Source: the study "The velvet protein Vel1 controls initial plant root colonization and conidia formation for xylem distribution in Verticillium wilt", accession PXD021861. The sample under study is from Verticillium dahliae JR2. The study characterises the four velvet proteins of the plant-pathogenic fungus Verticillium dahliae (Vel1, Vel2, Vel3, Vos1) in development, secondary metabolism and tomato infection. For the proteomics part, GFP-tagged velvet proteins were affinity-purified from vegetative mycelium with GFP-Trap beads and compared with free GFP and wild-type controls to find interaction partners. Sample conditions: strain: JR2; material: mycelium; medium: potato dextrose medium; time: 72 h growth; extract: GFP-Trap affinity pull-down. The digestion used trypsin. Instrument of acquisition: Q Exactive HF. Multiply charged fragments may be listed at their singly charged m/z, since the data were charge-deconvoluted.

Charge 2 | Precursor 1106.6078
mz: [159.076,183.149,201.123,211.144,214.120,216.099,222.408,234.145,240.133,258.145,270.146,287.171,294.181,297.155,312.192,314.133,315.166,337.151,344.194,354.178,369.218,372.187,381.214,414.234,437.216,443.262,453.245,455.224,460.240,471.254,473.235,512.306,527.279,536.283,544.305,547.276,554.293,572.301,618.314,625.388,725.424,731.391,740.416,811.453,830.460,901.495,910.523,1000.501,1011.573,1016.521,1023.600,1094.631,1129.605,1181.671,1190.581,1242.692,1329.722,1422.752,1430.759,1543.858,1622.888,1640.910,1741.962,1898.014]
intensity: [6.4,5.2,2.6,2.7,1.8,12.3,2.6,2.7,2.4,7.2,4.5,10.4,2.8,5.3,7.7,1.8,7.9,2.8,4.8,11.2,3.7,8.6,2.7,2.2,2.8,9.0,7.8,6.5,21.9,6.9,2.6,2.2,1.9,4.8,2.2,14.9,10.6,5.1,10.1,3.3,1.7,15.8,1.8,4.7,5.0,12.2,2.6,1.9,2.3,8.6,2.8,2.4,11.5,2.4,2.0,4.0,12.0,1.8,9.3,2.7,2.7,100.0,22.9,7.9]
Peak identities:
159.076: b2
183.149: int(PL-CO)
201.123: int(VT)
211.144: int(PL)
214.120: int(GVG)
216.099: b3
234.145: y2
240.133: int(GVT-H2O)
258.145: int(GVT)
287.171: a4
294.181: int(TPL-H2O)
297.155: b4-H2O
312.192: int(TPL)
314.133: int(SPE)
315.166: b4
344.194: a5
354.178: b5-H2O
372.187: b5
443.262: a6
453.245: b6-H2O
460.240: y4
471.254: b6
512.306: int(PLTSI)
544.305: a7
547.276: y5
554.293: b7-H2O
572.301: b7
618.314: y6
625.388: int(PLTSIL)
731.391: y7
830.460: y8
901.495: y9
1016.521: y10
1129.605: y11
1242.692: y12
1329.722: y13
1430.759: y14
1543.858: y15
1622.888: y16-H2O
1640.910: y16
1741.962: y17
1898.014: y19
Peptide call: SAGVGVTPLTSILDAVLASPESK, probability 99%
Calculated mass: 2211.1998 Da; Mass error: +0.6 ppm; Matched intensity: 87%; Observed mass: 2211.201 Da; Order not shown by the fragments: S1-A2, P20-E21, S22-K23